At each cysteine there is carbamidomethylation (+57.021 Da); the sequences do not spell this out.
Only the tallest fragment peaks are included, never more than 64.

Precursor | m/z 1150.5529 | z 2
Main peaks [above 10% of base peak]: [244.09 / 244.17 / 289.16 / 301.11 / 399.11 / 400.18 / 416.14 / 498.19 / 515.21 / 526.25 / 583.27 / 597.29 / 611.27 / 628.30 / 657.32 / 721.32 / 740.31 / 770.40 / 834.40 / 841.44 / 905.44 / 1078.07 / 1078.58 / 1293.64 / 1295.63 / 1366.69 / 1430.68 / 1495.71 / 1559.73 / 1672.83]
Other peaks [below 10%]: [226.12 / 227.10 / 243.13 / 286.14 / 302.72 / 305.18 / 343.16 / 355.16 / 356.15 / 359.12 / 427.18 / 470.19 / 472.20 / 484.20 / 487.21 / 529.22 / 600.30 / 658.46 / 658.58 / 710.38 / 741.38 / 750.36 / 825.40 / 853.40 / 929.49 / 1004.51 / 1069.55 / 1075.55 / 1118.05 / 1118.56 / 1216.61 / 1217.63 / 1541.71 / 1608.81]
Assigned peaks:
y3	305.18
y7	721.32
y8	834.40
y9	905.44
y10	1004.51
y11	1075.55
y14	1430.68
y15	1559.73
y16	1672.83
b3	343.16
b4	472.20
b5	529.22
b6	628.30
b7	741.38
y7-CH4SO	657.32
y8-CH4SO	770.40
y9-CH4SO	841.44
y14-CH4SO	1366.69
y15-H2O	1541.71
y16-CH4SO	1608.81
b6-NH3	611.27
b8-NH3	853.40
a6	600.30
precursor-CH4SO^2	1118.56
internal EGV	286.14
internal NEG	301.11
internal EPE	356.15
internal DNE	359.12
internal NEGV	400.18
internal DNEG	416.14
internal PEEA	427.18
internal PEEAV	526.25
internal PEEAVA	597.29
Ranking:
- IDNEGVIEPEEAVALPM(+15.99)GDSAK, probability 0.99
Chemical formula: C97H158N24O38S
Bonds covered: 12 of 21
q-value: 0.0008
Protein's organism: Caenorhabditis elegans

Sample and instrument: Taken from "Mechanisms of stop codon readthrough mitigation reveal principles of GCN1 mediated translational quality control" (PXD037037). Species in the dataset: Caenorhabditis elegans and Homo sapiens. Peptides were generated by digestion with trypsin. The peptide ions were fragmented by HCD; the mass spectrometer was Q Exactive HF.